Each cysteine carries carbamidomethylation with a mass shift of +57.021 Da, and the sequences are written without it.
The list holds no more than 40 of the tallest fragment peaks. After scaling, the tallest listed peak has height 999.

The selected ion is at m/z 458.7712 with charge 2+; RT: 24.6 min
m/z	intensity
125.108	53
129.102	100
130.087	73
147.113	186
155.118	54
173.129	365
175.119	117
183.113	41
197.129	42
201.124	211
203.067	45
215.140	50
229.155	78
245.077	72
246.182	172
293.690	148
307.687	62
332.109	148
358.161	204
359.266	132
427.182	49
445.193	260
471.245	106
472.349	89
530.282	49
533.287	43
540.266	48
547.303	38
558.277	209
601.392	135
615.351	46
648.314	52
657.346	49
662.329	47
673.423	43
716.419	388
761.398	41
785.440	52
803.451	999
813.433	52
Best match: LSDELLVK (99%)
Modifications: none
Elemental formula: C41H73N9O14
Error: +0.2 ppm
Share of listed intensity explained: 82%
Protein match: Centrosomal protein of 135 kDa (CEP135, Q66GS9)
Position in protein: 382-389
Measured neutral mass: 915.528 Da
Residues the ladder does not order: none
Labelled peaks:
803.451	y7+
716.419	y6+
173.129	a2+
445.193	b4+
201.124	b2+
558.277	b5+
358.161	int(DEL)
147.113	y1+
246.182	y2+
332.109	int(SDE)
601.392	y5+
359.266	y3+
471.245	int(DELL)
129.102	y1-H2O+
472.349	y4+
229.155	y2-NH3+
130.087	y1-NH3+
245.077	int(DE)
785.440	y7-H2O+
427.182	b4-H2O+
530.282	a5+
540.266	b5-H2O+
203.067	int(SD)
183.113	b2-H2O+

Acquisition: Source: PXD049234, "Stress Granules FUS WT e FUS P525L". The sample was taken from Homo sapiens. Experimental condition: material: stress granule immunoprecipitate; genotype: FUS P525L; treatment: anti-GFP pull-down (GFP-G3BP1); stress: sodium arsenite 0.5 mM. The protease here was trypsin. Peptides were fragmented with HCD and the spectra were recorded on Orbitrap Exploris 480.